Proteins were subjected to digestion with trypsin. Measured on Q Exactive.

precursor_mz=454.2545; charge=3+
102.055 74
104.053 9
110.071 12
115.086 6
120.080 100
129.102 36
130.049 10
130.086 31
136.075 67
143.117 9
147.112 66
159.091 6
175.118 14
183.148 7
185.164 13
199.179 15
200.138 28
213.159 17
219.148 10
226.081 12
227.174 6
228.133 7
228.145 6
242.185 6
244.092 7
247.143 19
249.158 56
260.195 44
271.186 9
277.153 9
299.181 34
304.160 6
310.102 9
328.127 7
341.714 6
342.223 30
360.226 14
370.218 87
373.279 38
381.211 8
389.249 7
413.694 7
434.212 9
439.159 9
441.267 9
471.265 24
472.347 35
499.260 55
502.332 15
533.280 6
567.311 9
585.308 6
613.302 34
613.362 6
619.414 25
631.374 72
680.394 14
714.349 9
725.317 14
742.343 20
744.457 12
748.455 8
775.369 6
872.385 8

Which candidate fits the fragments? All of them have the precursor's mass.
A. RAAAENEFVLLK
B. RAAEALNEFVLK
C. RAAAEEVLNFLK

A

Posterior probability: 0.90
Matched peaks: 102.055: E immonium, 120.080: F immonium, 129.102: y1-H2O+, 130.086: y1-NH3+, 147.112: y1+, 185.164: VL-CO internal, 199.179: LL-CO internal, 213.159: VL internal, 219.148: FV-CO internal, 226.081: EN-H2O internal, 227.174: LL internal, 228.145: b2+, 242.185: y2-H2O+, 244.092: EN internal, 247.143: FV internal, 260.195: y2+, 271.186: a3+, 299.181: b3+, 342.223: a4+, 360.226: FVL internal, 370.218: b4+, 373.279: y3+, 471.265: a5+, 472.347: y4+, 499.260: b5+, 567.311: y10++, 585.308: a6+, 613.302: b6+, 619.414: y5+, 714.349: a7+, 725.317: b7-NH3+, 742.343: b7+, 748.455: y6+, 872.385: b8-NH3+